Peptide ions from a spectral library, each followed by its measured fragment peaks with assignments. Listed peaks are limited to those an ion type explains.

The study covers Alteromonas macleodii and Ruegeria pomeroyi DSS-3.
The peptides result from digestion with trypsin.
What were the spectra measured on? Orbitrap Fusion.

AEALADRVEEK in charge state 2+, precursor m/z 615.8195
157.133(10) [internal-AL-CO]
173.092(59) [a2]
185.128(8) [internal-AL]
201.087(100) [b2]
254.113(4) [b3-H2O]
258.144(28) [y2-H2O]
272.124(75) [b3]
276.155(25) [y2]
357.213(6) [a4]
385.211(8) [b4]
387.188(8) [y3-H2O]
405.197(4) [y3]
480.261(12) [y8(2+)]
504.266(3) [y4]
515.779(35) [y9(2+)]
580.300(13) [y10(2+)]
660.372(17) [y5]
758.371(5) [y6-NH3]
775.393(21) [y6]
798.446(5) [a8]
826.446(5) [b8]
828.420(12) [y7-H2O]
829.408(8) [y7-NH3]
846.430(68) [y7]
927.483(9) [a9]
941.506(5) [y8-H2O]
955.483(31) [b9]
959.516(34) [y8]
1012.536(7) [y9-H2O]
1030.550(55) [y9]
1056.527(8) [a10]
1084.526(18) [b10]
Certainty: 0.99